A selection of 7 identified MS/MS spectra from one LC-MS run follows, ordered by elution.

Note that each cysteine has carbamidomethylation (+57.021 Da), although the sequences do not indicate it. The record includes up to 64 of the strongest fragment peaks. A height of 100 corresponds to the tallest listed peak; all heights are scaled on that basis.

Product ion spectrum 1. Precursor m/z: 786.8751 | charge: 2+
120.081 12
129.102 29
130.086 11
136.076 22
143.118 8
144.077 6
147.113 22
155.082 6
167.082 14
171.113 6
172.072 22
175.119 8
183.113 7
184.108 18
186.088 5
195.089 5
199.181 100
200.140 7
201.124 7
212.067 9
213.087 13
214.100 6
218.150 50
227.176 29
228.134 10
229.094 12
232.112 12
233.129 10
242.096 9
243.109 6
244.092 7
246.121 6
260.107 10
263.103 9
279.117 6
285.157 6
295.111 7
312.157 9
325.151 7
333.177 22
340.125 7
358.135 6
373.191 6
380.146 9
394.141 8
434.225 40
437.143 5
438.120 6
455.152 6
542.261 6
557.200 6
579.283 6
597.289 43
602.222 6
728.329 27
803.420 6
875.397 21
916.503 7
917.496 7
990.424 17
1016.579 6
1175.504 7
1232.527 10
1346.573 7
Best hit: LLNGGQDFMYTDAK
How sure: 0.99
Matched intensity: 72%
Protein's organism: Treponema denticola
Fragment ions:
120.081 12 immonium F
129.102 29 y1-H2O
130.086 11 y1-NH3
136.076 22 immonium Y
143.118 8 ?
144.077 6 NG-CO internal
147.113 22 y1
155.082 6 ?
167.082 14 ?
171.113 6 ?
172.072 22 NG internal
175.119 8 ?
183.113 7 ?
184.108 18 ?
186.088 5 GQ internal
195.089 5 ?
199.181 100 a2
200.140 7 y2-H2O
201.124 7 y2-NH3
212.067 9 ?
213.087 13 ?
214.100 6 ?
218.150 50 y2
227.176 29 b2
228.134 10 LN internal
229.094 12 NGG internal
232.112 12 ?
233.129 10 ?
242.096 9 ?
243.109 6 GGQ internal
244.092 7 QD internal
246.121 6 ?
260.107 10 ?
263.103 9 DF internal
279.117 6 FM internal
285.157 6 LNG internal
295.111 7 MY internal
312.157 9 ?
325.151 7 ?
333.177 22 y3
340.125 7 ?
358.135 6 GGQD internal
373.191 6 ?
380.146 9 YTD internal
394.141 8 DFM internal
434.225 40 y4
437.143 5 ?
438.120 6 ?
455.152 6 ?
542.261 6 ?
557.200 6 ?
579.283 6 y5-H2O
597.289 43 y5
602.222 6 ?
728.329 27 y6
803.420 6 ?
875.397 21 y7
916.503 7 ?
917.496 7 ?
990.424 17 y8
1016.579 6 ?
1175.504 7 y10
1232.527 10 y11
1346.573 7 y12

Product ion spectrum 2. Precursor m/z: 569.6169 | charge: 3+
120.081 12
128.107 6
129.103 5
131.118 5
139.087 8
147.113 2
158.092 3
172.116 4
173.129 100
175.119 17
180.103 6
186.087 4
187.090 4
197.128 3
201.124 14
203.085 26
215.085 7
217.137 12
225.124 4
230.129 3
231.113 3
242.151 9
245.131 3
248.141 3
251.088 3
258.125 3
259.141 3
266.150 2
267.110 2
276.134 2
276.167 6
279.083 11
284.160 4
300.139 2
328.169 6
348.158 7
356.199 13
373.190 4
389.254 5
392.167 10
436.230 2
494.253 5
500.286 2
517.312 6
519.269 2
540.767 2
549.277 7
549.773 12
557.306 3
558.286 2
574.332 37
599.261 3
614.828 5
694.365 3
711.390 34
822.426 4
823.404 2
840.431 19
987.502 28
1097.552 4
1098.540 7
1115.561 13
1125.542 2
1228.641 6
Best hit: SLM[Oxidation]MLQFEHGQITR
How sure: 0.95
Matched intensity: 80%
Protein's organism: Treponema denticola
Fragment ions:
120.081 12 immonium F
128.107 6 ?
129.103 5 ?
131.118 5 ?
139.087 8 ?
147.113 2 ?
158.092 3 y1-NH3
172.116 4 ?
173.129 100 a2
175.119 17 y1
180.103 6 ?
186.087 4 GQ internal
187.090 4 ?
197.128 3 ?
201.124 14 b2
203.085 26 ?
215.085 7 ?
217.137 12 ML-CO internal
225.124 4 ?
230.129 3 ?
231.113 3 ?
242.151 9 LQ internal
245.131 3 ML internal
248.141 3 QF-CO internal
251.088 3 M[Oxidation]M-CO internal
258.125 3 ?
259.141 3 y2-NH3
266.150 2 ?
267.110 2 EH internal
276.134 2 QF internal
276.167 6 y2
279.083 11 M[Oxidation]M internal
284.160 4 b3-CH4SO
300.139 2 ?
328.169 6 ?
348.158 7 b3
356.199 13 y6++
373.190 4 MLQ internal
389.254 5 y3
392.167 10 LM[Oxidation]M internal
436.230 2 HGQI internal
494.253 5 y8++
500.286 2 y4-NH3
517.312 6 y4
519.269 2 ?
540.767 2 ?
549.277 7 y9-H2O++
549.773 12 y9-NH3++
557.306 3 y5-NH3
558.286 2 y9++
574.332 37 y5
599.261 3 ?
614.828 5 y10++
694.365 3 y6-NH3
711.390 34 y6
822.426 4 y7-H2O
823.404 2 y7-NH3
840.431 19 y7
987.502 28 y8
1097.552 4 y9-H2O
1098.540 7 y9-NH3
1115.561 13 y9
1125.542 2 ?
1228.641 6 y10

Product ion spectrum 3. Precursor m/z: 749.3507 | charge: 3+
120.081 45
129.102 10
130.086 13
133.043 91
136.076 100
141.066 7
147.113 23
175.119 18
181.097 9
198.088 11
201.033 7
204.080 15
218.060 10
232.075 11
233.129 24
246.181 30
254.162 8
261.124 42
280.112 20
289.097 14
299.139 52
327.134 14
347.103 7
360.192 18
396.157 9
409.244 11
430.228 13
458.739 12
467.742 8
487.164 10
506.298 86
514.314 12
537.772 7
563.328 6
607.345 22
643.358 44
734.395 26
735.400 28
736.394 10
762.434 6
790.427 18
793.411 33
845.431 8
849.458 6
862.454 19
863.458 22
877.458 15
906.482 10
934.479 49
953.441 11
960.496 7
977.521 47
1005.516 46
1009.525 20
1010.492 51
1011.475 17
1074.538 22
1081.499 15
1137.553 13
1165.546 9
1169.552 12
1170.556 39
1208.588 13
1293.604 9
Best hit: RPLFEFSGACAGCGETPYVK
How sure: 0.99
Matched intensity: 69%
Protein's organism: Treponema denticola
Fragment ions:
120.081 45 immonium F
129.102 10 y1-H2O
130.086 13 y1-NH3
133.043 91 immonium C(cam)
136.076 100 immonium Y
141.066 7 ?
147.113 23 y1
175.119 18 b3-H2O++
181.097 9 ?
198.088 11 ?
201.033 7 ?
204.080 15 AC-CO internal
218.060 10 GC internal
232.075 11 AC internal
233.129 24 PY-CO internal
246.181 30 y2
254.162 8 b2
261.124 42 PY internal
280.112 20 ?
289.097 14 GAC internal
299.139 52 ?
327.134 14 ?
347.103 7 CGE internal
360.192 18 PYV internal
396.157 9 ?
409.244 11 y3
430.228 13 b7-H2O++
458.739 12 b8-H2O++
467.742 8 b8++
487.164 10 ?
506.298 86 y4
514.314 12 b4
537.772 7 ?
563.328 6 ?
607.345 22 y5
643.358 44 b5
734.395 26 ?
735.400 28 ?
736.394 10 y6
762.434 6 a6
790.427 18 b6
793.411 33 y7
845.431 8 ?
849.458 6 a7
862.454 19 ?
863.458 22 ?
877.458 15 b7
906.482 10 a8
934.479 49 b8
953.441 11 y8
960.496 7 ?
977.521 47 a9
1005.516 46 b9
1009.525 20 ?
1010.492 51 ?
1011.475 17 ?
1074.538 22 ?
1081.499 15 y10
1137.553 13 a10
1165.546 9 b10
1169.552 12 ?
1170.556 39 ?
1208.588 13 ?
1293.604 9 b12

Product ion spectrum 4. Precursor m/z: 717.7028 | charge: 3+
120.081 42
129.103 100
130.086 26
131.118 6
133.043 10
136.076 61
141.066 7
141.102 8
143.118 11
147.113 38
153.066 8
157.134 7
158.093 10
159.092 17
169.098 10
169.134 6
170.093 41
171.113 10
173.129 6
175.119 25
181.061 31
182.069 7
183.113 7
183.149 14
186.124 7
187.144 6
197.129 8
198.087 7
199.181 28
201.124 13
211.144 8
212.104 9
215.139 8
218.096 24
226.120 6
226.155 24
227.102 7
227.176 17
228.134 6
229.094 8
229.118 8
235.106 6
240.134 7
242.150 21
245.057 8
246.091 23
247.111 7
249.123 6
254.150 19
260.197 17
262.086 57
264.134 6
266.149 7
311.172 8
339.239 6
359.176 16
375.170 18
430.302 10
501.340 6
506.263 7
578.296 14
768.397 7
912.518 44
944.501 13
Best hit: NM[Oxidation]IIQYGGSMKPENAAGLLK
How sure: 0.85
Other possibilities: anything else, probability 0.15
Matched intensity: 42%
Protein's organism: Treponema denticola
Fragment ions:
120.081 42 ?
129.103 100 y1-H2O
130.086 26 y1-NH3
131.118 6 ?
133.043 10 ?
136.076 61 immonium Y
141.066 7 ?
141.102 8 ?
143.118 11 ?
147.113 38 y1
153.066 8 ?
157.134 7 ?
158.093 10 ?
159.092 17 ?
169.098 10 ?
169.134 6 ?
170.093 41 ?
171.113 10 ?
173.129 6 ?
175.119 25 ?
181.061 31 ?
182.069 7 ?
183.113 7 ?
183.149 14 ?
186.124 7 ?
187.144 6 y3++
197.129 8 ?
198.087 7 b2-CH4SO
199.181 28 ?
201.124 13 ?
211.144 8 ?
212.104 9 ?
215.139 8 ?
218.096 24 ?
226.120 6 ?
226.155 24 ?
227.102 7 ?
227.176 17 ?
228.134 6 ?
229.094 8 ?
229.118 8 ?
235.106 6 ?
240.134 7 ?
242.150 21 AGL internal
245.057 8 b2-NH3
246.091 23 ?
247.111 7 ?
249.123 6 ?
254.150 19 ?
260.197 17 y2
262.086 57 b2
264.134 6 ?
266.149 7 ?
311.172 8 b3-CH4SO
339.239 6 ?
359.176 16 ?
375.170 18 b3
430.302 10 y4
501.340 6 y5
506.263 7 ?
578.296 14 ?
768.397 7 y15++
912.518 44 y9
944.501 13 ?

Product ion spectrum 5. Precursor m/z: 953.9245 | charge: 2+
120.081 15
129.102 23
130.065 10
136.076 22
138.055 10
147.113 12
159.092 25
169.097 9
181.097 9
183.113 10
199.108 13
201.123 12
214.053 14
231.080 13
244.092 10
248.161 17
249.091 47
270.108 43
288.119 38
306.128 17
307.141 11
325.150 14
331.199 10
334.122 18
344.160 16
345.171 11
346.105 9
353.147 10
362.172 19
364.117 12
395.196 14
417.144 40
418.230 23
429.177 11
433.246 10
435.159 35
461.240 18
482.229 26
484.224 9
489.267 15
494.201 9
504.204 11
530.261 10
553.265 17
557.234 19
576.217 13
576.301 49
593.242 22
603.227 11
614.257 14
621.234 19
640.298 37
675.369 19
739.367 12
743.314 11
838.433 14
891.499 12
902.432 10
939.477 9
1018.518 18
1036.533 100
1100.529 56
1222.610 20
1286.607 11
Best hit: ADTM[Oxidation]WWPTYVSASM[Oxidation]TK
How sure: 0.99
Matched intensity: 70%
Protein's organism: Treponema denticola
Fragment ions:
120.081 15 ?
129.102 23 y1-H2O
130.065 10 ?
136.076 22 immonium Y
138.055 10 ?
147.113 12 y1
159.092 25 immonium W
169.097 9 ?
181.097 9 ?
183.113 10 ?
199.108 13 ?
201.123 12 ?
214.053 14 ?
231.080 13 ?
244.092 10 ?
248.161 17 y2
249.091 47 ?
270.108 43 b3-H2O
288.119 38 b3
306.128 17 ?
307.141 11 ?
325.150 14 ?
331.199 10 y3-CH4SO
334.122 18 ?
344.160 16 PTY-H2O internal
345.171 11 ?
346.105 9 DTM[Oxidation]-H2O internal
353.147 10 ?
362.172 19 PTY internal
364.117 12 DTM[Oxidation] internal
395.196 14 y3
417.144 40 b4-H2O
418.230 23 y4-CH4SO
429.177 11 ?
433.246 10 ?
435.159 35 b4
461.240 18 PTYV internal
482.229 26 y4
484.224 9 ?
489.267 15 y5-CH4SO
494.201 9 ?
504.204 11 ?
530.261 10 ?
553.265 17 y5
557.234 19 b5-CH4SO
576.217 13 ?
576.301 49 y6-CH4SO
593.242 22 a5
603.227 11 b5-H2O
614.257 14 ?
621.234 19 b5
640.298 37 y6
675.369 19 y7-CH4SO
739.367 12 y7
743.314 11 b6-CH4SO
838.433 14 y8-CH4SO
891.499 12 ?
902.432 10 y8
939.477 9 y9-CH4SO
1018.518 18 ?
1036.533 100 y10-CH4SO
1100.529 56 y10
1222.610 20 y11-CH4SO
1286.607 11 y11

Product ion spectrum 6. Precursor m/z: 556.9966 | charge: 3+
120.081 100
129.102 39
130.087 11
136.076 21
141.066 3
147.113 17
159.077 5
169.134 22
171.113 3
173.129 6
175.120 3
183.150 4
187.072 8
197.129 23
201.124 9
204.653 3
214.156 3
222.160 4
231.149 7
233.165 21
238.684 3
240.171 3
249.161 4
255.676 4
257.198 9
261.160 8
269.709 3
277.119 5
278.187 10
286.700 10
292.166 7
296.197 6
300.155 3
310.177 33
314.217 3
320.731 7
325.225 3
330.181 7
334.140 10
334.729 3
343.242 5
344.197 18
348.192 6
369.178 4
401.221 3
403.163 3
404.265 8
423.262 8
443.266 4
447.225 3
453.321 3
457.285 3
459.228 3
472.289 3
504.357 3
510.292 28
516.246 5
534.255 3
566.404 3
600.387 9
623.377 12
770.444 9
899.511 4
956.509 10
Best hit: KKPVFLGEFISLYK
How sure: 0.99
Matched intensity: 79%
Protein's organism: Treponema denticola
Fragment ions:
120.081 100 immonium F
129.102 39 b2++
130.087 11 y1-NH3
136.076 21 immonium Y
141.066 3 ?
147.113 17 y1
159.077 5 GE-CO internal
169.134 22 PV-CO internal
171.113 3 LG internal
173.129 6 IS-CO internal
175.120 3 ?
183.150 4 ?
187.072 8 GE internal
197.129 23 PV internal
201.124 9 IS internal
204.653 3 ?
214.156 3 ?
222.160 4 ?
231.149 7 ?
233.165 21 FL-CO internal
238.684 3 ?
240.171 3 b2-NH3
249.161 4 ?
255.676 4 ?
257.198 9 b2
261.160 8 FL internal
269.709 3 ?
277.119 5 EF internal
278.187 10 ?
286.700 10 ?
292.166 7 y2-H2O
296.197 6 ?
300.155 3 LGE internal
310.177 33 y2
314.217 3 ?
320.731 7 ?
325.225 3 KPV internal
330.181 7 FIS-H2O internal
334.140 10 GEF internal
334.729 3 ?
343.242 5 ?
344.197 18 PVF internal
348.192 6 FIS internal
369.178 4 ?
401.221 3 ?
403.163 3 ?
404.265 8 ?
423.262 8 y3
443.266 4 ?
447.225 3 FLGE internal
453.321 3 b4
457.285 3 PVFL internal
459.228 3 ?
472.289 3 KPVF internal
504.357 3 ?
510.292 28 y4
516.246 5 ?
534.255 3 ?
566.404 3 ?
600.387 9 b5
623.377 12 y5
770.444 9 y6
899.511 4 ?
956.509 10 y8

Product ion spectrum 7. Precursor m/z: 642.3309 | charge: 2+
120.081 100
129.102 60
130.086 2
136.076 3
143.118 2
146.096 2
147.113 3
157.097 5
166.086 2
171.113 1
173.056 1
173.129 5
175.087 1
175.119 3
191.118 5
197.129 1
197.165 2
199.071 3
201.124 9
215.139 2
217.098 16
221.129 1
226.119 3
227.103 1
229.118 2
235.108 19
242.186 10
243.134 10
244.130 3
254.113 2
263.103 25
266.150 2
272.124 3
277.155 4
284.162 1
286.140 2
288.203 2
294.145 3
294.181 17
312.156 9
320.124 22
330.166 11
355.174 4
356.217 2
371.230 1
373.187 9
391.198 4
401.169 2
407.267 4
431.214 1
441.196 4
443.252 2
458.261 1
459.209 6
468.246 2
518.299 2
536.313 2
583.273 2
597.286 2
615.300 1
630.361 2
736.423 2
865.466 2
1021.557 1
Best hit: FDGVESLELKF
How sure: 0.99
Matched intensity: 78%
Protein's organism: Treponema denticola
Fragment ions:
120.081 100 immonium F
129.102 60 GV-CO internal
130.086 2 ?
136.076 3 ?
143.118 2 ?
146.096 2 ?
147.113 3 ?
157.097 5 GV internal
166.086 2 y1
171.113 1 ?
173.056 1 DG internal
173.129 5 SL-CO internal
175.087 1 ?
175.119 3 ?
191.118 5 ?
197.129 1 ?
197.165 2 ?
199.071 3 ?
201.124 9 SL internal
215.139 2 LE-CO internal
217.098 16 ?
221.129 1 ?
226.119 3 ?
227.103 1 ?
229.118 2 VE internal
235.108 19 a2
242.186 10 LK internal
243.134 10 LE internal
244.130 3 ?
254.113 2 ?
263.103 25 b2
266.150 2 ?
272.124 3 DGV internal
277.155 4 y2-NH3
284.162 1 ?
286.140 2 GVE internal
288.203 2 ?
294.145 3 ?
294.181 17 y2
312.156 9 ESL-H2O internal
320.124 22 b3
330.166 11 ESL internal
355.174 4 ?
356.217 2 LEL internal
371.230 1 ELK internal
373.187 9 ?
391.198 4 ?
401.169 2 DGVE internal
407.267 4 y3
431.214 1 ?
441.196 4 ?
443.252 2 SLEL internal
458.261 1 ?
459.209 6 ESLE internal
468.246 2 ?
518.299 2 y4-H2O
536.313 2 y4
583.273 2 ?
597.286 2 ?
615.300 1 ?
630.361 2 ?
736.423 2 y6
865.466 2 y7
1021.557 1 y9

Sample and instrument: The origin of the sample is Treponema denticola ATCC 35405. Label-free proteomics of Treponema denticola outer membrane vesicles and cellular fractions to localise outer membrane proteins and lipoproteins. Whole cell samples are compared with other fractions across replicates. Recorded for this sample: strain: ATCC 35405. The digest was prepared with trypsin. The spectra come from Q Exactive, and fragmentation was by HCD.